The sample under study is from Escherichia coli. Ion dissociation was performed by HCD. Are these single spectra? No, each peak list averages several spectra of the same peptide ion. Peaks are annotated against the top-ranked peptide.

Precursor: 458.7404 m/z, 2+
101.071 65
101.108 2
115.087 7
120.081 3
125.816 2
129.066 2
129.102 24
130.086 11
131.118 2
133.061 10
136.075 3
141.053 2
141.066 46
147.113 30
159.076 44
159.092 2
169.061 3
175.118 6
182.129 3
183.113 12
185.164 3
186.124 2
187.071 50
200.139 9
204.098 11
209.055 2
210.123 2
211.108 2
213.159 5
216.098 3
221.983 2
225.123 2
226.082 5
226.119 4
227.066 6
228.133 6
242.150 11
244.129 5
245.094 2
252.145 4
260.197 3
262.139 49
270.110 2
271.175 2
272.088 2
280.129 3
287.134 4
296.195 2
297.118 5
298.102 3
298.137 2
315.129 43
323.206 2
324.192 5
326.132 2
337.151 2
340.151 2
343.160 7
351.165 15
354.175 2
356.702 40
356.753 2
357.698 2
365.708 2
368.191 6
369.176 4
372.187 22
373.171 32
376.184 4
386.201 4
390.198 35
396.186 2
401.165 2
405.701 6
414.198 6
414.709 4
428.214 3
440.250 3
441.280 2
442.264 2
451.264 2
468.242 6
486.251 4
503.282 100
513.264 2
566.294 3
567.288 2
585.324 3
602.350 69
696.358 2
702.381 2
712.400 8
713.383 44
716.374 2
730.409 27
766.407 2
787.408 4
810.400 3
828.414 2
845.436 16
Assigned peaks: y1 +K at 147.113, y2 +D at 262.139, y3 +Q at 390.198, y4 +L at 503.282, y4(2+) at 252.145, y5 +V at 602.350, y6 +Q at 730.409, y6(2+) at 365.708, y7 +D at 845.436, b2 +AD at 187.071, b3 +Q at 315.129, b4 +V at 414.198, y1-18 at 129.102, y1-17 at 130.086, y2-18 at 244.129, y3-18 at 372.187, y3-17 at 373.171, y4-17 at 486.251, y5-17 at 585.324, y6-18 at 712.400, y6-17 at 713.383, y6-18(2+) at 356.702, y7-17 at 828.414, y7-17(2+) at 414.709, b2-18 at 169.061, b3-18 at 297.118, b3-17 at 298.102, b4-18 at 396.186, a2 at 159.076, a3 at 287.134, a4 at 386.201, VL-28 internal at 185.164, QV-28 internal at 200.139, VL internal at 213.159, QV internal at 228.133, LQ internal at 242.150, DQV internal at 343.160, immonium Q at 101.071, immonium K at 101.108
Best candidate: ADQVLQDK
Match probability: 0.80
Competing matches: ADQVLQN(+0.98)K (0.10)